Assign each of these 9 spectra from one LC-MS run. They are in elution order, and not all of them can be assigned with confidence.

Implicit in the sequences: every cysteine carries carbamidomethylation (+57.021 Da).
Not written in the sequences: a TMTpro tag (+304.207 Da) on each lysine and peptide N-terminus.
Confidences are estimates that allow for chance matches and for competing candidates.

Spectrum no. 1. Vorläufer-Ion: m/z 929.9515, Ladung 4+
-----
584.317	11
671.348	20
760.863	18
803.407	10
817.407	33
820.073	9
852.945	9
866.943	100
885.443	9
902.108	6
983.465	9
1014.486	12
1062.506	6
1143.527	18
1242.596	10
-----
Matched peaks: {"y5": 584.317, "y6": 671.348, "b10²⁺": 760.863, "b11²⁺": 817.407, "b12²⁺": 866.943, "y8": 885.443, "y9": 1014.486, "y10": 1143.527, "y11": 1242.596}
Hits:
1. EPGRPTPTY[+79.9663]HLVPNTSQSQVEEDVSSPPQR 75%
2. EPGRPT[+79.9663]PTYHLVPNTSQSQVEEDVSSPPQR 10%
The site of the modification is ambiguous.

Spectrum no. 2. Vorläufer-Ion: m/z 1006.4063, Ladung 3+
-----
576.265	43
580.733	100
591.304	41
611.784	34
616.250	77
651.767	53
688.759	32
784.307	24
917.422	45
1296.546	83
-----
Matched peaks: {"b4": 591.304, "y14-NH3²⁺": 784.307, "b8": 917.422, "y11": 1296.546}
Hits:
1. DGGGPGGDY[+79.9663]AAMGACPASEQGYEEMR 40%
2. DGGGPGGDYAAMGACPASEQGY[+79.9663]EEMR 15%
The site of the modification is ambiguous.

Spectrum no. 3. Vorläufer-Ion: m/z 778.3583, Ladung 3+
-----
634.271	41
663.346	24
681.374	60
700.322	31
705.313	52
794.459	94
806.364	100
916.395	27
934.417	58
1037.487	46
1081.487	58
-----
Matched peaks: {"y5": 634.271, "b4": 681.374, "y6": 705.313, "b5": 794.459, "y7": 806.364, "y8-H2O": 916.395, "y8": 934.417, "b6": 1037.487, "y9": 1081.487}
Hits:
1. STSTLY[+79.9663]SQFQTAESENR 95%

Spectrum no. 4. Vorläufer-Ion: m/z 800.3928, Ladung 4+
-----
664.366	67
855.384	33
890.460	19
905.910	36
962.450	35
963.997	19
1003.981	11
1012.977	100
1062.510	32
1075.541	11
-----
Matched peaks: {"b3": 664.366, "y13²⁺": 855.384, "b5": 890.460, "y14²⁺": 905.910, "y15²⁺": 962.450, "y16²⁺": 1012.977, "y17²⁺": 1062.510, "b7": 1075.541}
Hits:
1. MVEPENAVTITPLRPEDDY[+79.9663]SPRER 85%

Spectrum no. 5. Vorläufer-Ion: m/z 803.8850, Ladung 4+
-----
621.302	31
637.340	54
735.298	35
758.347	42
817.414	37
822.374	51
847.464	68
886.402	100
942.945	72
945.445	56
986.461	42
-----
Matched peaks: {"y13²⁺": 621.302, "y7-H3PO4": 637.340, "b6²⁺": 758.347, "b7²⁺": 822.374, "b8²⁺": 886.402, "b9²⁺": 942.945, "y9": 945.445, "b10²⁺": 986.461}
Hits:
1. MKDCEY[+79.9663]QQISPGAAPLPAS[+79.9663]PGAR 90%

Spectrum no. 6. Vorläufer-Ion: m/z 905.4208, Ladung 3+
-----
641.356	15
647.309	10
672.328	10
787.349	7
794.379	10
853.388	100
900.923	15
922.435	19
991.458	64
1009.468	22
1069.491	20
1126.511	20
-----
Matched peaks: {"b2": 647.309, "y6": 672.328, "y7": 787.349, "b3": 794.379, "y19²⁺": 853.388, "b4": 922.435, "b5-H2O": 991.458, "b5": 1009.468, "y11": 1069.491, "y12": 1126.511}
Hits:
1. VY[+79.9663]FQSPPGAAGEGPGGADDEGPVR 90%

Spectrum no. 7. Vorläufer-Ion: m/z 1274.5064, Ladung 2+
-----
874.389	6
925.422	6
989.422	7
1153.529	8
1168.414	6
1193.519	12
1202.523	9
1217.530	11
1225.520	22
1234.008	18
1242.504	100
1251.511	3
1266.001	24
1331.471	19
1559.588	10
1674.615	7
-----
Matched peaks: {"b5": 874.389, "b6-CH4SO": 925.422, "b6": 989.422, "b8-CH4SO": 1153.529, "y10": 1168.414, "b8": 1217.530, "precursor-H3PO4²⁺": 1225.520, "precursor-CH4SO²⁺": 1242.504, "precursor-NH3²⁺": 1266.001, "y11": 1331.471, "y13": 1559.588, "y14": 1674.615}
Hits:
1. SM[+15.9949]GYDDLDYGMMSDY[+79.9663]GTAR 55%

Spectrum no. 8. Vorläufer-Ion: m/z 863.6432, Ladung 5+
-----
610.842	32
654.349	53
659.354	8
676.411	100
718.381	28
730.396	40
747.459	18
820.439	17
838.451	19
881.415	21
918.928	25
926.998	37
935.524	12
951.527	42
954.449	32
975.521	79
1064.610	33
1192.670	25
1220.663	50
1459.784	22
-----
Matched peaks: {"y6": 676.411, "y15²⁺": 730.396, "b5-H2O": 820.439, "b5": 838.451, "y19²⁺": 926.998, "y9": 935.524, "b6": 951.527, "y20²⁺": 975.521, "b7": 1064.610, "b8": 1192.670, "y12": 1220.663, "y15": 1459.784}
Hits:
1. AFMPSILQNETY[+79.9663]GALLSGSPPPAQPAAPSTTSAPPLPPR 85%

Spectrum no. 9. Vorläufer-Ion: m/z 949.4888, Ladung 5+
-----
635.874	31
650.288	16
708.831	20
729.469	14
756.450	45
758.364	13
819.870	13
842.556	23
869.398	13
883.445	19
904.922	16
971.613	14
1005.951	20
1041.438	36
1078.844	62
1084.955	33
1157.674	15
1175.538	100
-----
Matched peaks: {"y9²⁺": 819.870, "b5": 842.556, "y10²⁺": 869.398, "y11²⁺": 904.922, "b6": 971.613, "y13²⁺": 1005.951, "b8": 1157.674, "y16²⁺": 1175.538}
Hits:
1. IIPTLEEGLQLPSPTATSQLPLESDAVECLNYQHY[+79.9663]K 60%
2. IIPTLEEGLQLPSPTATSQLPLESDAVECLNY[+79.9663]QHYK 25%
The site of the modification is ambiguous.

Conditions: Source species: Homo sapiens. Phosphoproteomics study of how lung adenocarcinoma cells with ROS1 fusions adapt their signalling shortly after ALK/ROS1 kinase inhibition, focusing on Mig6 and EGFR feedback. Patient-derived ROS1 fusion cells (Cuto28) were treated with DMSO, afatinib, crizotinib or entrectinib, alone or combined with afatinib, in triplicate. The samples were TMT-multiplexed with a pooled boosting channel and profiled for tyrosine and global phosphorylation. Experimental condition: strain: Cuto28 (ROS1 fusion lung adenocarcinoma cell line); material: cells. Proteolytic enzyme: trypsin. Acquired on Q Exactive.